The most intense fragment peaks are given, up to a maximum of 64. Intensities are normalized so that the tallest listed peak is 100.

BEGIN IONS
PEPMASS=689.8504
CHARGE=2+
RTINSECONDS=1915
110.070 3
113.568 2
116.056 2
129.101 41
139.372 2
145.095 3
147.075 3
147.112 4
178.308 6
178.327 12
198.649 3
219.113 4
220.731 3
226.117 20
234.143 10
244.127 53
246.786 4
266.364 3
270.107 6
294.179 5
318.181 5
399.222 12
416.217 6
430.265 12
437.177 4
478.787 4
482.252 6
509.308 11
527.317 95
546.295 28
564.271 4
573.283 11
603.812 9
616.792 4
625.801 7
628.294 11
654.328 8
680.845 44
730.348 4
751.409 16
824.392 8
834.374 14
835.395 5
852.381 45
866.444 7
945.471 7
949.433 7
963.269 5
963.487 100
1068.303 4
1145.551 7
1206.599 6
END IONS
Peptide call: ATDKPDSHPPVSK [firm]
PTMs: none
Calculated mass: 1377.6888 Da
Mass error: -1.9 ppm
Matched intensity: 84%
Cleavages seen: 10 of 12
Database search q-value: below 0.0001
Measured neutral mass: 1377.686 Da
Residues the ladder does not order: S7-H8, P10-V11
Fragment annotation:
| m/z | ion |
|---|---|
| 147.112 | y1 |
| 234.143 | y2 |
| 430.265 | y4 |
| 527.317 | y5 |
| 751.409 | y7 |
| 866.444 | y8 |
| 963.487 | y9 |
| 482.252 | y9²⁺ |
| 546.295 | y10²⁺ |
| 1206.599 | y11 |
| 603.812 | y11²⁺ |
| 654.328 | y12²⁺ |
| 416.217 | b4 |
| 628.294 | b6 |
| 852.381 | b8 |
| 949.433 | b9 |
| 1145.551 | b11 |
| 573.283 | b11²⁺ |
| 616.792 | b12²⁺ |
| 129.101 | y1-H2O |
| 509.308 | y5-H2O |
| 945.471 | y9-H2O |
| 270.107 | b3-H2O |
| 834.374 | b8-H2O |
| 564.271 | b11-H2O²⁺ |
| 145.095 | a2 |
| 824.392 | a8 |
| 680.845 | parent-H2O²⁺ |
| 244.127 | int DK |
| 294.179 | int PPV |
| 437.177 | int PDSH |
| 110.070 | immonium H |

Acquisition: Organisms in this study: Yarrowia lipolytica and Rhodotorula toruloides. Protease used: trypsin. Fragmentation was done with HCD.